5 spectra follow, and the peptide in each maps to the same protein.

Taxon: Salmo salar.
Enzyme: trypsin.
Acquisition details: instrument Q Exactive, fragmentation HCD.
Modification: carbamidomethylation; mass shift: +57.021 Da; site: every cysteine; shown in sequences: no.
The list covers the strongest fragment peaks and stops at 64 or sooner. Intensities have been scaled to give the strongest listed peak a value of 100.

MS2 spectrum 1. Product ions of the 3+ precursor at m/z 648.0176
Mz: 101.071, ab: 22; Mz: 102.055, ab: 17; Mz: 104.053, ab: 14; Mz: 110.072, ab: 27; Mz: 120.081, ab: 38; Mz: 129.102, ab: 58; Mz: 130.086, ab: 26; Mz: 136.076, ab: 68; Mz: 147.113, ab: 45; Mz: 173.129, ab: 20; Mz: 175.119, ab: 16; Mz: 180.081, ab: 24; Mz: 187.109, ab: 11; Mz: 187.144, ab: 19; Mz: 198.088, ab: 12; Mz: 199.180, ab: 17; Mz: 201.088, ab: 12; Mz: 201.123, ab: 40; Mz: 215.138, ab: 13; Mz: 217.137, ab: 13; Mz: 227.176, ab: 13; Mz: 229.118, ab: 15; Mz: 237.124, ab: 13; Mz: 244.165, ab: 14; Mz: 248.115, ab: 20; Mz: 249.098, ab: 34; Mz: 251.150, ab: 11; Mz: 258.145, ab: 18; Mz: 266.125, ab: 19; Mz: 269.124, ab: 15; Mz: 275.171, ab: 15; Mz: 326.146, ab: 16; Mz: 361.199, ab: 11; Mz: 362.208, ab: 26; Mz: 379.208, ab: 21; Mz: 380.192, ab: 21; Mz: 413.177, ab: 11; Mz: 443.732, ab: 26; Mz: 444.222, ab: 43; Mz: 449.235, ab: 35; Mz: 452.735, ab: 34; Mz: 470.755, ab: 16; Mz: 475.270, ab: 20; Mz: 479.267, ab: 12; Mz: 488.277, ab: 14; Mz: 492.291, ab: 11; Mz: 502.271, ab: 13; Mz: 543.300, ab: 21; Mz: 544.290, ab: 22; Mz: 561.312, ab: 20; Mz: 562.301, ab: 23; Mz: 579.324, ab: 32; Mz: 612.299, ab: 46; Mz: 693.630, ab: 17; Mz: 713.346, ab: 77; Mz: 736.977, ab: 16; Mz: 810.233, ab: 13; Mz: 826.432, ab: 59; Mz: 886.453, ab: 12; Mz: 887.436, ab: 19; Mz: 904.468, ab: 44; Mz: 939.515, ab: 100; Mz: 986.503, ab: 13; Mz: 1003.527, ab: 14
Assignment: QHLLSPGNGVLLTYSSQK
Conf.: 0.99
Peak labels: y8 (939.515), y6 (713.346), imm Y (136.076), y7 (826.432), y1-H2O (129.102), y5 (612.299), y1 (147.113), b9 (904.468), b9-NH3^2+ (444.222), int(LS) (201.123), y4 (449.235), b2-NH3 (249.098), b9^2+ (452.735), b5 (579.324), imm H (110.072), y1-NH3 (130.086), b9-H2O^2+ (443.732), b5-NH3 (562.301), a1 (101.071), b3 (379.208), b5-H2O (561.312), int(LS-CO) (173.129), b4-NH3 (475.270), b2-H2O (248.115), int(LT-CO) (187.144), b9-NH3 (887.436), b2 (266.125), y2-NH3 (258.145), int(LL-CO) (199.180), int(PGNG) (326.146), int(PGN) (269.124), y2 (275.171), b10 (1003.527), int(LL) (227.176), b10-NH3 (986.503), b10^2+ (502.271), int(LT) (215.138), b9-H2O (886.453), b3-H2O (361.199), b4 (492.291), int(HL) (251.150)

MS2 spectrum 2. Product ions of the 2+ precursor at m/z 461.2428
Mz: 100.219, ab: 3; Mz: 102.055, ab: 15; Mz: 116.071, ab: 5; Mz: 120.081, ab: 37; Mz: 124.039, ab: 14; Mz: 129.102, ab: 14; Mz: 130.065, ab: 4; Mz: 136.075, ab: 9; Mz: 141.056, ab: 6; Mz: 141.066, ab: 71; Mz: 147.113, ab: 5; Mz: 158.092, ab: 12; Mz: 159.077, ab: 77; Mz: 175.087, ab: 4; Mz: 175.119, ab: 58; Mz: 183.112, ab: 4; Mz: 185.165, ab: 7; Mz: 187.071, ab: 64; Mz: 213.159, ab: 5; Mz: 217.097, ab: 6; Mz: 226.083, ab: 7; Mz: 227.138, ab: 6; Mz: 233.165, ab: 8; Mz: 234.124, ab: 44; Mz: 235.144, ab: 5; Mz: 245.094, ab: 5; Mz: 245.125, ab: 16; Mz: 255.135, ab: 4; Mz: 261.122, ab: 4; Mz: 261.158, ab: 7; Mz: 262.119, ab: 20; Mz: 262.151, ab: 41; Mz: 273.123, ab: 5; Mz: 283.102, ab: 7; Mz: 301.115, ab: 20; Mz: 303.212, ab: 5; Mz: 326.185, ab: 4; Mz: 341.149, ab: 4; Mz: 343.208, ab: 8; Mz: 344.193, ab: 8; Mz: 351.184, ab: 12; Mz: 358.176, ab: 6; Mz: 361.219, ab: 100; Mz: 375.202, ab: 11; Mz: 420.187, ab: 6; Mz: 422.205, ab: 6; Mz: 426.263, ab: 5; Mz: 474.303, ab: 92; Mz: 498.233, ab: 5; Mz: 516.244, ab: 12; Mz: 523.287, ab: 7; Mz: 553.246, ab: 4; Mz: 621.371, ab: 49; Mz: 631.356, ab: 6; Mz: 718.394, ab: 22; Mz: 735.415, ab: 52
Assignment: GENFIVSR
Conf.: 0.99
Peak labels: y3 (361.219), y4 (474.303), a2 (159.077), b2 (187.071), y1 (175.119), y6 (735.415), y5 (621.371), int(NF-CO) (234.124), y2 (262.151), imm F (120.081), y6-NH3 (718.394), b3 (301.115), int(NF) (262.119), y2-NH3 (245.125), imm E (102.055), y1-NH3 (158.092), int(NFI) (375.202), y3-NH3 (344.193), y3-H2O (343.208), int(FI-CO) (233.165), int(FI) (261.158), b3-H2O (283.102), int(IV-CO) (185.165), int(IV) (213.159)

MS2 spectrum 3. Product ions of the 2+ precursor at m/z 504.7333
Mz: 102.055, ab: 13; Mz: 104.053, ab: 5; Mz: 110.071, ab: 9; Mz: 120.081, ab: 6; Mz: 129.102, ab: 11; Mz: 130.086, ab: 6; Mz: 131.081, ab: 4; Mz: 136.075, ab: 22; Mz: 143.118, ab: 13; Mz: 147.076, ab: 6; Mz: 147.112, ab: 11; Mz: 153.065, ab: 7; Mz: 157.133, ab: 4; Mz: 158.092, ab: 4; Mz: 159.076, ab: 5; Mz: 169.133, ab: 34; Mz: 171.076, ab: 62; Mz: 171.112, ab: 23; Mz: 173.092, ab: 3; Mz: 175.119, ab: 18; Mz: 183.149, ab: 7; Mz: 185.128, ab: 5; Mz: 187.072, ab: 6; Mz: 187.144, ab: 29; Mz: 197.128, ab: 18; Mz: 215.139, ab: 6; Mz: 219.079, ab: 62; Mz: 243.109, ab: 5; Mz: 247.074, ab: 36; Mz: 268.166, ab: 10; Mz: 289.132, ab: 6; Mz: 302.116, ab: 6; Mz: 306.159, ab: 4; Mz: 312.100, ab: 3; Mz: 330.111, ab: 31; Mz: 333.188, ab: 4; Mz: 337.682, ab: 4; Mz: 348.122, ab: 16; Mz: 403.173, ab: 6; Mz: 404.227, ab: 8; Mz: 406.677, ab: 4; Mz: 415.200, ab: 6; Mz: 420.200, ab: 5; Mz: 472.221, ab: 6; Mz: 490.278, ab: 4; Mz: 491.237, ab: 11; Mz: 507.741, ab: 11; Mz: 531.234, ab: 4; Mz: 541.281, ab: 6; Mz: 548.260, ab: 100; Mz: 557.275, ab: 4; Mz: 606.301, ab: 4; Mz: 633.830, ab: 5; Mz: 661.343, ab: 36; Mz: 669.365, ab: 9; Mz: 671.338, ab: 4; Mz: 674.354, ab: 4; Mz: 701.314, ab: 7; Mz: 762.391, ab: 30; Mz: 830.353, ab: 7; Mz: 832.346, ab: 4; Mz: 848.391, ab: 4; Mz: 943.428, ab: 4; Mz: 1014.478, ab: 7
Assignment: DMTLGANMR
Conf.: 0.99
Peak labels: y5 (548.260), a2 (219.079), b2 (247.074), y6 (661.343), b3-H2O (330.111), y7 (762.391), int(TL-CO) (187.144), int(LG) (171.112), y1 (175.119), int(TL-H2O) (197.128), b3 (348.122), int(LG-CO) (143.118), y4 (491.237), int(TL) (215.139), y3-NH3 (403.173), y2-NH3 (289.132), imm M (104.053), int(GAN) (243.109), y3 (420.200), y1-NH3 (158.092), y5-NH3 (531.234), y2 (306.159)

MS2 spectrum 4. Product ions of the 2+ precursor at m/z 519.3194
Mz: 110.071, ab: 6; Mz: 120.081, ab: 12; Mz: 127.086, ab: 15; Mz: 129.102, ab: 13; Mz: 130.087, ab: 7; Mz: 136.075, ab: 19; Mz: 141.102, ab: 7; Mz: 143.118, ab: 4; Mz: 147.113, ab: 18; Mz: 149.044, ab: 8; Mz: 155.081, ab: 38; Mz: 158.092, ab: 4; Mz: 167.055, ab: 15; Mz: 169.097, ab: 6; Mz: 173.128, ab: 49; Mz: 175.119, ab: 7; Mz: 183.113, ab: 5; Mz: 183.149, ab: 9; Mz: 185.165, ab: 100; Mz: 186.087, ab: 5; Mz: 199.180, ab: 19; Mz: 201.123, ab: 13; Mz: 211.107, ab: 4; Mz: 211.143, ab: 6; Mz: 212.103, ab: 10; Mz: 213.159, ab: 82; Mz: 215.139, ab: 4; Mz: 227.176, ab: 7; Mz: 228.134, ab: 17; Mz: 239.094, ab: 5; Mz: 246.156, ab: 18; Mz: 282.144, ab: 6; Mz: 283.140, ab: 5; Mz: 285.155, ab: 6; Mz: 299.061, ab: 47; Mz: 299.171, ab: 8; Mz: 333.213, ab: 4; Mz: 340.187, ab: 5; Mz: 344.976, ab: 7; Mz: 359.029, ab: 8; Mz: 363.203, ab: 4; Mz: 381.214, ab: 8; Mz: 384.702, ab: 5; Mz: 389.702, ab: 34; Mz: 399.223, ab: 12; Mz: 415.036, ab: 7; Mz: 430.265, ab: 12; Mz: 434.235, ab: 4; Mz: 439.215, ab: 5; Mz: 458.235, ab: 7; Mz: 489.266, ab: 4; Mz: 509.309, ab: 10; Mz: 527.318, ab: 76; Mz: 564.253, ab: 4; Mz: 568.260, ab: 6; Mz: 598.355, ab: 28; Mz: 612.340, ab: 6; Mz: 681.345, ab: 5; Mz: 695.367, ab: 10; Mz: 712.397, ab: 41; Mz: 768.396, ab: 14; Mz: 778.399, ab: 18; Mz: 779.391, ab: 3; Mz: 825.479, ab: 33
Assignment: VLINAPPSVK
Conf.: 0.99
Peak labels: a2 (185.165), b2 (213.159), y5 (527.318), y7 (712.397), y8 (825.479), y6 (598.355), int(LI-CO) (199.180), y1 (147.113), int(IN) (228.134), y1-H2O (129.102), y4 (430.265), y5-H2O (509.309), y7-NH3 (695.367), int(INA) (299.171), int(PPSV) (381.214), y1-NH3 (130.087), int(AP-CO) (141.102), int(LI) (227.176), int(AP) (169.097), int(PPS) (282.144), int(NA) (186.087), int(NAP) (283.140), int(NA-CO) (158.092), y3 (333.213)

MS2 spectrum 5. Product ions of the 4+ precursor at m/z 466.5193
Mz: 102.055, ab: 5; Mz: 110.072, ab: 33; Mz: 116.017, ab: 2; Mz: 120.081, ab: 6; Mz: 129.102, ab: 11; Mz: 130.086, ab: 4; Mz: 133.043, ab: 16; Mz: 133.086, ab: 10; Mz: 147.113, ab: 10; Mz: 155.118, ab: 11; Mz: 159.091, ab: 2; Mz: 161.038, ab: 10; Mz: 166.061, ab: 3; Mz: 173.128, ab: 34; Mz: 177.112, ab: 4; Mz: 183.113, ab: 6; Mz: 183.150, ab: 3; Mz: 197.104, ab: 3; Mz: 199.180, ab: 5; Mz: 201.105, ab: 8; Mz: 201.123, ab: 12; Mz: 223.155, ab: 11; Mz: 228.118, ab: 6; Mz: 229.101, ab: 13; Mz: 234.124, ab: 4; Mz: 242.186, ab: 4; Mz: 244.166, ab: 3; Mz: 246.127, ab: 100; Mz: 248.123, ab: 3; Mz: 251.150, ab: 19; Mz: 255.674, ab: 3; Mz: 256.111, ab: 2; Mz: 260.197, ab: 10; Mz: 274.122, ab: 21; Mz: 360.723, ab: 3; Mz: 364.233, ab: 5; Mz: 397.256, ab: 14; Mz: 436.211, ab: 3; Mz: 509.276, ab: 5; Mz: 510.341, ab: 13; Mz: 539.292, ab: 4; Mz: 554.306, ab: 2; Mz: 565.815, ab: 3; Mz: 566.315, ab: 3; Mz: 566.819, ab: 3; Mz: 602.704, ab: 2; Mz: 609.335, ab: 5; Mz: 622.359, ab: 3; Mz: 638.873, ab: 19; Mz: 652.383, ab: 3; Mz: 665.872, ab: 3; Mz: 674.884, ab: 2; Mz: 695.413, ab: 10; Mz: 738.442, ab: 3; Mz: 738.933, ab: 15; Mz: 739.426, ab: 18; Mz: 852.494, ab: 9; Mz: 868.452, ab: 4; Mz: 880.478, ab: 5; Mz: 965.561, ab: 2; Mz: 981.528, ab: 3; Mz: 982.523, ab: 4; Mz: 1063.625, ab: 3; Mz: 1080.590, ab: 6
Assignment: CILSIGRPLDEVIHLK
Conf.: 0.99
Peak labels: a2 (246.127), int(LS-CO) (173.128), imm H (110.072), b2 (274.122), int(IH) (251.150), y11^2+ (638.873), a1 (133.043), y13^2+ (738.933), y3 (397.256), y4 (510.341), int(LS) (201.123), y1-H2O (129.102), int(IH-CO) (223.155), y12^2+ (695.413), y2 (260.197), y1 (147.113), int(LS-H2O) (183.113), int(IHL) (364.233), imm E (102.055), b8-NH3 (880.478), y1-NH3 (130.086), y2-H2O (242.186), y4^2+ (255.674), y9 (1063.625), y6-H2O^2+ (360.723), b10-H2O^2+ (554.306), b2-H2O (256.111)

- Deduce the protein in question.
  A disintegrin and metalloproteinase with thrombospondin motifs 13 (adamts13, A0A1S3NJZ7).